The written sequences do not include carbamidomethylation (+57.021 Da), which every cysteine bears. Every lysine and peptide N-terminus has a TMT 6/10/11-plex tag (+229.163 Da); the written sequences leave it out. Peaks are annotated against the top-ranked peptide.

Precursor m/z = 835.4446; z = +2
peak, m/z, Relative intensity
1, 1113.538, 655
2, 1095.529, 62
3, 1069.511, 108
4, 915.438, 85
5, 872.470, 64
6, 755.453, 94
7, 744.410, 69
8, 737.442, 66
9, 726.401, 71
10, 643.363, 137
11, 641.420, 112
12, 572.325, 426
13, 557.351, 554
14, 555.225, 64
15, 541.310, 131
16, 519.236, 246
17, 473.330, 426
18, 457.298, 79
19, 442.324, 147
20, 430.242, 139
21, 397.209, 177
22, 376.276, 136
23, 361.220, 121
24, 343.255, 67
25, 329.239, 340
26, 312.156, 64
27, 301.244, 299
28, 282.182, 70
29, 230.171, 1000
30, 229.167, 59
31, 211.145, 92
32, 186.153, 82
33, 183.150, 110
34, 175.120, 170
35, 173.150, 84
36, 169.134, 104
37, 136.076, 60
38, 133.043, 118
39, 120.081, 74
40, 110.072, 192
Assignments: no assignments
Ranking: no reliable match
Observed mass: 1668.875 Da

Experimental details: The sample is from Mus musculus. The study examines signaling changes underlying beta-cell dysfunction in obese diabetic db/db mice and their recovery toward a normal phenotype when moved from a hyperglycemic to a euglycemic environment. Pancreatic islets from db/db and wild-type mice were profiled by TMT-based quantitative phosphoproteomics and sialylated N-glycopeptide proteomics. Recorded for this sample: strain: C57BL/6J; material: pancreatic islets.